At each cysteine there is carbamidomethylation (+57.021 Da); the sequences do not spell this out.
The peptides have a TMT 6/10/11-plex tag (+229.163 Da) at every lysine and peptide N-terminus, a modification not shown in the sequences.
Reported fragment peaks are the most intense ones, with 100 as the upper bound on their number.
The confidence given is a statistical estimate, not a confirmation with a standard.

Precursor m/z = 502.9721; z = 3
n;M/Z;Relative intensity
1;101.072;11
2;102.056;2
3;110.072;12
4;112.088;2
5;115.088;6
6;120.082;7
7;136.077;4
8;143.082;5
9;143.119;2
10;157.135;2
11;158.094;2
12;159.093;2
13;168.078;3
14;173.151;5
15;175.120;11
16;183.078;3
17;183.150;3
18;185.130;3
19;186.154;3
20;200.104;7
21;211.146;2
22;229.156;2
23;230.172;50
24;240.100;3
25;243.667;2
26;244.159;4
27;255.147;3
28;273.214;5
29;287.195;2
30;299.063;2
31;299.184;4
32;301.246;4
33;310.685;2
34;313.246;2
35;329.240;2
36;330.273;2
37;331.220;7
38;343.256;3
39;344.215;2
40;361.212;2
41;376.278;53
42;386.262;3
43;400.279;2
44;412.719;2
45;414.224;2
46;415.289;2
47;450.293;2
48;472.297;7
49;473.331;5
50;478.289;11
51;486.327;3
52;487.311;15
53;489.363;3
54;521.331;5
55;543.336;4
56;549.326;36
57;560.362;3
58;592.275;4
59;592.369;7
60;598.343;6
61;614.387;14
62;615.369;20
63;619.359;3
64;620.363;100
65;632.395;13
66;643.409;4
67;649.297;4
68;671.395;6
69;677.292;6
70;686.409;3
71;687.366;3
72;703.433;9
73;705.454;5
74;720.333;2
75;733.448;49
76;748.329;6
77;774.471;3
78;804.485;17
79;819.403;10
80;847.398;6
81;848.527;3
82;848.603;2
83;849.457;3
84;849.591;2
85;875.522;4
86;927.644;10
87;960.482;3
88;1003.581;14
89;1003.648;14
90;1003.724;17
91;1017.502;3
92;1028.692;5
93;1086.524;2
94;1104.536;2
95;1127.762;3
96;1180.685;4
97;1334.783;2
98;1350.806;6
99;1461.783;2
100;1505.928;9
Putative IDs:
#1 TFAALAAQQK - 0.99
Mods: only the fixed ones; Chemical formula: C63[13C]8H117N15[15N]2O18; Mass error: -1.8 ppm; Backbone bonds with an ion: 9 of 9; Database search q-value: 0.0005; Residues the ladder does not order: none
Ion assignments:
- imm Q, 101.07
- AA-CO internal, 115.09
- imm F, 120.08
- AA internal, 143.08
- AL-CO internal, 157.14
- AL internal, 185.13
- AQ internal, 200.10
- cleaved tag, 230.17
- y2-NH3++, 244.16
- b1, 331.22
- y1, 376.28
- a2, 450.29
- b2, 478.29
- y2-H2O, 486.33
- y2-NH3, 487.31
- a3, 521.33
- b3, 549.33
- a4, 592.37
- y3-H2O, 614.39
- y3-NH3, 615.37
- b4, 620.36
- y3, 632.40
- y4-NH3, 686.41
- y4, 703.43
- a5, 705.45
- b5, 733.45
- y5, 774.47
- b6, 804.49
- b7, 875.52
- b8, 1003.58

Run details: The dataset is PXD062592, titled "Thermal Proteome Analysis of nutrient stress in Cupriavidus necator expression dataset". Organism of origin: Cupriavidus necator H16. Experimental condition: strain: H16; material: cells. The protease used was trypsin. Spectra were acquired on Q Exactive. The peak lists were processed by MaxQuant, which moves fragments of known charge to their 1+ m/z.